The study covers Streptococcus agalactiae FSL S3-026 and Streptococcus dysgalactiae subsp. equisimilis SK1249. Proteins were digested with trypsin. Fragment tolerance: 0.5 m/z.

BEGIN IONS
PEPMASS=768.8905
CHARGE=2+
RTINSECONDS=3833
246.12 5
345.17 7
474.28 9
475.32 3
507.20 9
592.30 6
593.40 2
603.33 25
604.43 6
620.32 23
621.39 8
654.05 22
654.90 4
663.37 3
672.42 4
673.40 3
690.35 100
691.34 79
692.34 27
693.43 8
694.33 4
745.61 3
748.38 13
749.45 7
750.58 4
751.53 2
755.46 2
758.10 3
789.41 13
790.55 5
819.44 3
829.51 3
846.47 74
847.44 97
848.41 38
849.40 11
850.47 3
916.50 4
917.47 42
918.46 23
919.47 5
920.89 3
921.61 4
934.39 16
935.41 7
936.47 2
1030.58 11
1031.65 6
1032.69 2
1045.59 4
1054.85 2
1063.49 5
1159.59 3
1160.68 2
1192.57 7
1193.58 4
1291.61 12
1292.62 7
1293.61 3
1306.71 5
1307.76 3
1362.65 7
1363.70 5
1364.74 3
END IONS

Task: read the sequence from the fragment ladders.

The precursor ion at m/z 768.8905 carries charge 2+, so its neutral mass is 1535.766 Da.

y ladder, starting at 19.018 for water plus a proton, read from the C-terminus:
y2 246.12: +227.10 = a mass that would fit A + R, or K/Q + V, or L/I + N
y3 345.17: +99.05 = V
y4 474.28: +129.11 = E
y5 603.33: +129.05 = E
y6 690.35: +87.02 = S
y7 789.41: +99.06 = V
y8 846.47: +57.06 = G
y9 917.47: +71.00 = A
y10 1030.58: +113.11 = L/I
y11 1159.59: +129.01 = E
y12 1306.71: +147.12 = F
MH+ - last y ion: 230.06 = a mass that would fit D + D, or E + T, or M + V

b-ion ladder, read starting at the N-terminus, from a single proton (1.007):
b 507.20: +506.19 = a gap that this step does not resolve
b 620.32: +113.12 = L/I
b 748.38: +128.06 = a mass that would fit K/Q, or A + G
b 847.44: +99.06 = V
b 934.39: +86.95 = S
b 1063.49: +129.10 = E
b 1192.57: +129.08 = E
b 1291.61: +99.04 = V
b 1362.65: +71.04 = A
The whole peptide (MH+ - H2O) lies 156.11 above the last b ion, matching R

Putting the steps together: [230.06 Da]FELAGVSEEVAR. This is not a full sequence. L stands for leucine or isoleucine, which have the same mass.

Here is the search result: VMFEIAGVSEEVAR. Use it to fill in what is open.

VM weighs 230.109, for the gap of 230.06.
Total: 1535.765 Da calculated, 1535.766 Da from the precursor.

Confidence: very strong
Peak assignments:
mz,ion
690.35,y6
847.44,b8
846.47,y8
917.47,y9
848.41,b8 isotope
603.33,y5
918.46,y9 isotope
620.32,b5
654.05,y12++
934.39,b9
789.41,y7
748.38,b7
1291.61,b12
1030.58,y10
474.28,y4
507.20,b4
621.39,b5 isotope
1192.57,b11
1362.65,b13
935.41,b9 isotope
345.17,y3
1292.62,b12 isotope
749.45,b7 isotope
1031.65,y10 isotope
592.30,a5
604.43,y5 isotope
1063.49,b10
790.55,y7 isotope
1363.70,b13 isotope
246.12,y2
1306.71,y12
1045.59,b10-H2O
1193.58,b11 isotope
672.42,y6-H2O
916.50,b9-H2O
475.32,y4 isotope
1159.59,y11
1307.76,y12 isotope
663.37,a6
819.44,a8
1160.68,y11 isotope